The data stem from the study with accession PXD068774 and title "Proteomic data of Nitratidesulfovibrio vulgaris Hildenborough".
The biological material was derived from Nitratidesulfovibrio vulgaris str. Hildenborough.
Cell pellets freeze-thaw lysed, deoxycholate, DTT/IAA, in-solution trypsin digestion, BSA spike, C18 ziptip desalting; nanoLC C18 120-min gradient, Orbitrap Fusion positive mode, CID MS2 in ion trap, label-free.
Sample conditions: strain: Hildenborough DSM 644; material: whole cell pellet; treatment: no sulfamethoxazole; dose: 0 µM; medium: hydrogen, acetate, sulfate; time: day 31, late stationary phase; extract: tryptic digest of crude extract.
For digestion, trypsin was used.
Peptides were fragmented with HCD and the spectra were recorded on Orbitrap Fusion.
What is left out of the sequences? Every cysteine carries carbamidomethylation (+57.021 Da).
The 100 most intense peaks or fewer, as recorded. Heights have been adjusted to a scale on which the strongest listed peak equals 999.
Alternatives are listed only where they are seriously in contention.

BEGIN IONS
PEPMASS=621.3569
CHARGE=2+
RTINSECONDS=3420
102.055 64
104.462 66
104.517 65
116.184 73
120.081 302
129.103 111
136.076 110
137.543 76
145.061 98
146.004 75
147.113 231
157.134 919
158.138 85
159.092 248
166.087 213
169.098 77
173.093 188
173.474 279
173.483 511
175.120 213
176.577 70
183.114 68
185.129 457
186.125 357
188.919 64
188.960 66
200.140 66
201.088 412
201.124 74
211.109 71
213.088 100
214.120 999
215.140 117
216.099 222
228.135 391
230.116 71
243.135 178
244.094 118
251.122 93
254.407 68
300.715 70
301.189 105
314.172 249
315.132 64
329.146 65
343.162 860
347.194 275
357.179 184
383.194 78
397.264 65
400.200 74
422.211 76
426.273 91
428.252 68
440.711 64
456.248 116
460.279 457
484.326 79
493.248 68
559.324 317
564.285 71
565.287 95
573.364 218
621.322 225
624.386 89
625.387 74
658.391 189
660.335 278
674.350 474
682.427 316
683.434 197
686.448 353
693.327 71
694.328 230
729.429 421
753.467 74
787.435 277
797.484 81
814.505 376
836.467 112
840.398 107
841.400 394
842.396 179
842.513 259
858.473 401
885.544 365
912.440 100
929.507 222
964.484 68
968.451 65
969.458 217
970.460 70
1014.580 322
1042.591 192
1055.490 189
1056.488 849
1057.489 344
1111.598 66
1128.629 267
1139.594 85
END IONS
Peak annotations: 147.113 y1 +K | 347.194 y3 +AE | 460.279 y4 +L | 573.364 y5 +I | 686.448 y6 +L | 814.505 y7 +Q | 885.544 y8 +A | 1014.580 y9 +E | 1128.629 y10 +N | 228.135 b2 +IN | 357.179 b3 +E | 129.103 y1-H2O | 797.484 y7-NH3 | 1111.598 y10-NH3 | 211.109 b2-NH3 | 200.140 a2 | 102.055 E immonium
Best candidate: INEAQLILAEK
Estimated confidence: 99%
Modified residues: none | Calculated monoisotopic mass: 1240.7027 Da | Precursor mass error: -2.8 ppm | Explained intensity: 19% | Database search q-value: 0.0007 | Protein: Uncharacterized protein (Dvul_1148, A0A0H3A7M2) | Residues: 15-25
Looks chimeric with: ALSGAFEAASGMK, 2+, precursor 620.30. Ions: 185.129 b2 | 422.211 y4 | 493.248 y5 | 564.285 y6 | 693.327 y7 | 840.398 y8 | 968.451 y10 | 1055.490 y11